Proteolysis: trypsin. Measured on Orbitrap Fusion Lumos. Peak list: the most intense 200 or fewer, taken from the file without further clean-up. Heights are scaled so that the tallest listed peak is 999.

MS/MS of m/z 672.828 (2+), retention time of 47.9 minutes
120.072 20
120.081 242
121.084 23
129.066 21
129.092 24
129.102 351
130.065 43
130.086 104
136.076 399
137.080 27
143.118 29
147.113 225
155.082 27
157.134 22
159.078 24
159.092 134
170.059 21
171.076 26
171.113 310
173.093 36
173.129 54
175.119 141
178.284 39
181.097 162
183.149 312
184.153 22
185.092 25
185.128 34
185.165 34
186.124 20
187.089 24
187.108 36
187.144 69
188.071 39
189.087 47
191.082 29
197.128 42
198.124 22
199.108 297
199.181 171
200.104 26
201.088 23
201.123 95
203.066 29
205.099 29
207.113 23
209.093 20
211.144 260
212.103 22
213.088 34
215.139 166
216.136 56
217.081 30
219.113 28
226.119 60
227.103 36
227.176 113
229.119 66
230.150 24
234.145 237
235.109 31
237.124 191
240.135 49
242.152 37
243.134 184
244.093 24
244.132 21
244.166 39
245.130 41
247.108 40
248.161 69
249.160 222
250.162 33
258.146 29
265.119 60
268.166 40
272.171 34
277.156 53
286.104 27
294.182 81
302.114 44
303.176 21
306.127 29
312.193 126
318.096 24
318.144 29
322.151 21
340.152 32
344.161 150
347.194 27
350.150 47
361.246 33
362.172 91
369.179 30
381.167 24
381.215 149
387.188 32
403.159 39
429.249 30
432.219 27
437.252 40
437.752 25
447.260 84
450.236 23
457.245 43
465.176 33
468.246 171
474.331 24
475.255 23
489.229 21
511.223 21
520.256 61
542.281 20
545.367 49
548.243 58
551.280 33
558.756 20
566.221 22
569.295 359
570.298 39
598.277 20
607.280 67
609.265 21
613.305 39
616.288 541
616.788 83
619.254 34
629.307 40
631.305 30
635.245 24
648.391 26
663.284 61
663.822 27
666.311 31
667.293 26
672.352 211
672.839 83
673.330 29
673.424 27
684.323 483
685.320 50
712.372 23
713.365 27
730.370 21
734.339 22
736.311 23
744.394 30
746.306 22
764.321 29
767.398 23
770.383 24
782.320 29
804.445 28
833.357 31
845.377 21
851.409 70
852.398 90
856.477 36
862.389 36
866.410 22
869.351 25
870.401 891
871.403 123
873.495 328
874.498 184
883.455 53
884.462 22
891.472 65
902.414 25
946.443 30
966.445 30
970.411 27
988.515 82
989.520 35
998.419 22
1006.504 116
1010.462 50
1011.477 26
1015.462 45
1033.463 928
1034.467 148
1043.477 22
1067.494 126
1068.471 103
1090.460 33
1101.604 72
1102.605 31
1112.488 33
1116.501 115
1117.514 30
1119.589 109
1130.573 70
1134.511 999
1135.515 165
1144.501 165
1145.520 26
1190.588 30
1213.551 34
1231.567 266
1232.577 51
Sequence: LPTYWDTSFSK - very high
Modifications: none; Theoretical neutral mass: 1343.6398 Da; Intensity explained: 62%; Neutral mass: 1343.641 Da; Order not fixed by the main ion series: none
Fragment assignments: F immonium 120.08; F immonium isotope 121.08; y1-18 129.10; y1-17 130.09; Y immonium 136.08; Y immonium isotope 137.08; y1 147.11; W immonium 159.09; internal-TS-18 171.08; internal-PT-28 171.11; internal-PT-18 181.10; a2 183.15; a2 isotope 184.15; internal-TS 189.09; internal-PT 199.11; internal-SF-28 207.11; b2 211.14; y2-18 216.14; internal-DT 217.08; y2 234.15; internal-SF 235.11; internal-TY-28 237.12; internal-TY-18 247.11; internal-TY 265.12; b3-18 294.18; internal-WD 302.11; b3 312.19; internal-PTY-18 344.16; internal-YW 350.15; internal-PTY 362.17; y3 381.22; internal-WDT 403.16; a4 447.26; y4-18 450.24; b4-18 457.25; internal-YWD 465.18; y4 468.25; b4 475.26; y5-18 551.28; y9-18^2+ 558.76; internal-TYWD 566.22; y5 569.30; y5 isotope 570.30; y10-18^2+ 607.28; y10^2+ 616.29; y10^2+ isotope 616.79; internal-PTYWD 663.28; p-18^2+ 663.82; y6-18 666.31; y6-17 667.29; y6 684.32; y6 isotope 685.32; internal-PTYWDT 764.32; y7-18 852.40; y7 870.40; y7 isotope 871.40; y8-18 1015.46; y8 1033.46; y8 isotope 1034.47; y9-18 1116.50; y9-18 isotope 1117.51; y9 1134.51; y9 isotope 1135.52; y10-18 1213.55; y10 1231.57; y10 isotope 1232.58